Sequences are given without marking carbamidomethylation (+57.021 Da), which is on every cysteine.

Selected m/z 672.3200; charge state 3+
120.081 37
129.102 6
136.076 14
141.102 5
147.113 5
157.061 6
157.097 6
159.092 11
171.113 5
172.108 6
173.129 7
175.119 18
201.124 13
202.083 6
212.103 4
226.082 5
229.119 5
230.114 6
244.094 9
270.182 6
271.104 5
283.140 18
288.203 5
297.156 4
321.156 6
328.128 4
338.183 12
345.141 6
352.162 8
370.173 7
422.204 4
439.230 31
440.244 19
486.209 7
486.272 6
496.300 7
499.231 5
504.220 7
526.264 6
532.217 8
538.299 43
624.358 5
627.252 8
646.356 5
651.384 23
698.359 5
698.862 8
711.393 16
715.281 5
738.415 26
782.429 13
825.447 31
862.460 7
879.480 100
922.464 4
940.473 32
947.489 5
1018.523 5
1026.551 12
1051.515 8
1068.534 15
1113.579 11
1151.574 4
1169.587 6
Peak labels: {"136.08": "Y immonium", "159.09": "W immonium", "173.13": "int SL-CO", "175.12": "y1", "201.12": "int SL", "202.08": "b3", "212.10": "int TQ-H2O", "230.11": "int TQ", "244.09": "int QD", "271.10": "b4-H2O", "321.16": "y2-NH3", "328.13": "b5-H2O", "338.18": "y2", "345.14": "int TQD", "422.20": "y3-NH3", "439.23": "y3", "504.22": "a6", "532.22": "b6", "538.30": "y4", "651.38": "y5", "715.28": "b9-H2O", "738.42": "y6", "825.45": "y7", "922.46": "y8-H2O", "940.47": "y8", "1051.52": "y9-NH3", "1068.53": "y9", "1151.57": "y10-H2O", "1169.59": "y10"}
Call: GGSSGWGGSLTQDSSLVTYR
Certainty: almost certain
Competing matches: none close
Mods: none
Precursor error: -0.5 ppm
Matched intensity: 49%
Backbone bonds with an ion: 12 of 19
Observed mass: 2013.938 Da
Further peaks fit a co-eluting peptide: VGLNFSPGQSFPASQAHLR (3+, m/z 671.68): b2 157.10, b3 270.18, y2 288.20, y4 496.30, y5 624.36, y6 711.39, y7 782.43, y8 879.48, y9 1026.55, y10 1113.58

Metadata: The proteins had been digested by trypsin. The instrument used was Q Exactive.